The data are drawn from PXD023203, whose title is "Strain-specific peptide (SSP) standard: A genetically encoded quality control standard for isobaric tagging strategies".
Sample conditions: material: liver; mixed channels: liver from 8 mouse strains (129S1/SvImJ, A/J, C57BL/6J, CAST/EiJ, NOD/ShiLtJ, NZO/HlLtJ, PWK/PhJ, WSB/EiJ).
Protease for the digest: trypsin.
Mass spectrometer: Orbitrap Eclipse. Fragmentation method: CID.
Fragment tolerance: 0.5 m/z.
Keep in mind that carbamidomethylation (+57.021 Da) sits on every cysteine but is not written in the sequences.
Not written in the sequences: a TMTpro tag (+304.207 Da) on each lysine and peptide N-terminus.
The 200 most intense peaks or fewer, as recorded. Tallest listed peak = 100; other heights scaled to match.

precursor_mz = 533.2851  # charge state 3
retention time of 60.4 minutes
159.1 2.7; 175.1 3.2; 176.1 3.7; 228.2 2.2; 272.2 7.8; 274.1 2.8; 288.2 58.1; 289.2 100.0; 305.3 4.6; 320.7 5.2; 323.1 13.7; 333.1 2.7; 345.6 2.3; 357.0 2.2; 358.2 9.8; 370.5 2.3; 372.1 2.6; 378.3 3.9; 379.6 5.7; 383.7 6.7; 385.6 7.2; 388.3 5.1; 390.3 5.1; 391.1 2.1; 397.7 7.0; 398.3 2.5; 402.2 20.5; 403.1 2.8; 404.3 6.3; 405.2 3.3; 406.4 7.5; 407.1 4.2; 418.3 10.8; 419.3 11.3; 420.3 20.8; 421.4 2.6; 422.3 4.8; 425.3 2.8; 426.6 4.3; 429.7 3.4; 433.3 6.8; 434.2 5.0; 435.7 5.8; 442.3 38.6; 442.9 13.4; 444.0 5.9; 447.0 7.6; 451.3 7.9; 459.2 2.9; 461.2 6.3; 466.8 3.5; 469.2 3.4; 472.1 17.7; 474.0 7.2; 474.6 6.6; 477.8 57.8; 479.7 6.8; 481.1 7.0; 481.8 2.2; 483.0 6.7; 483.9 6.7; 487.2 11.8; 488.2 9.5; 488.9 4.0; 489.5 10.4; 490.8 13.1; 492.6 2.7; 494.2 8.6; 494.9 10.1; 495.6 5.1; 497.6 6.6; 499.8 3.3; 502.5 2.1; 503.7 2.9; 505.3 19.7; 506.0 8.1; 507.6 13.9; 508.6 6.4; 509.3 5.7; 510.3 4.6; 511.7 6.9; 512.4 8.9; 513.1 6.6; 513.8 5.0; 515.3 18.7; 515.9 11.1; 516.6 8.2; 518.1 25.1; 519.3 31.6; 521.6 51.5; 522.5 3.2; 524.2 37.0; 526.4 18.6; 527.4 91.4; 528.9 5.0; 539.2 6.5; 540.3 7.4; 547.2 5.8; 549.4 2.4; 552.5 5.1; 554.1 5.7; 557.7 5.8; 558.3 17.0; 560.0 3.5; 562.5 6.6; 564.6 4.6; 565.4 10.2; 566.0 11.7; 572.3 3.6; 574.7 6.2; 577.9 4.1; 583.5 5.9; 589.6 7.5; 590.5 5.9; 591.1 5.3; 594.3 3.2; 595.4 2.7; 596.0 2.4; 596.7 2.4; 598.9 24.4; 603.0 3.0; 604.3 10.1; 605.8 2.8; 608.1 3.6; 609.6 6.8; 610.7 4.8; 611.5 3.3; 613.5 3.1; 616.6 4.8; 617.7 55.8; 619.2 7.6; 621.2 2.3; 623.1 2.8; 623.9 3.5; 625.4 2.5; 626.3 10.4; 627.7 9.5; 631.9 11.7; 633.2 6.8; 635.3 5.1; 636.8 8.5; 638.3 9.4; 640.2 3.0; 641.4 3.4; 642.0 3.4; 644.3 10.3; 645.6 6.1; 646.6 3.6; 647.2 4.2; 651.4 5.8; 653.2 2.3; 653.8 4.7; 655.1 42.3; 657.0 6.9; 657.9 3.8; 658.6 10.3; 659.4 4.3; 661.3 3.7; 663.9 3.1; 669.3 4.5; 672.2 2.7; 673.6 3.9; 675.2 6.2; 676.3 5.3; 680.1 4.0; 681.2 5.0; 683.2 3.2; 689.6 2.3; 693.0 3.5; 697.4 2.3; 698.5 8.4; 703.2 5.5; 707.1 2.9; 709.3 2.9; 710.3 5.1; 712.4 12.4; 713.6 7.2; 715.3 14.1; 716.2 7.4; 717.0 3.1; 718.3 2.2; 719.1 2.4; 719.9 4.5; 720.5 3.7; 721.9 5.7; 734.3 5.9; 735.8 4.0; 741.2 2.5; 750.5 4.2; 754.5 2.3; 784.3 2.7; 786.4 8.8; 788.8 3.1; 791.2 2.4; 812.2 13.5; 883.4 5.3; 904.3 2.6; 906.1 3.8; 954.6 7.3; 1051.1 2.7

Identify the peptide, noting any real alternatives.
YASWAANQINR
Probability correct: 0.99

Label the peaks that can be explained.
[(159.1, "imm(W)"), (289.2, "y2"), (323.1, "y5++"), (358.2, "y6++"), (402.2, "y3"), (403.1, "y3 M+1"), (442.3, "b5++"), (477.8, "b6++"), (487.2, "y8++"), (527.4, "precursor-H2O+++"), (539.2, "b2"), (566.0, "y10++"), (598.9, "b8++"), (626.3, "b3"), (644.3, "y5"), (655.1, "b9++"), (712.4, "b10++"), (715.3, "y6"), (716.2, "y6 M+1"), (786.4, "y7"), (812.2, "b4"), (883.4, "b5")]

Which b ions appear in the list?
b2, b3, b4, b5, b6, b8, b9 and b10.

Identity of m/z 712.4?
The ion observed at m/z 712.4 is b10++. It represents the first 10 residues (YASWAANQIN), charge 2+.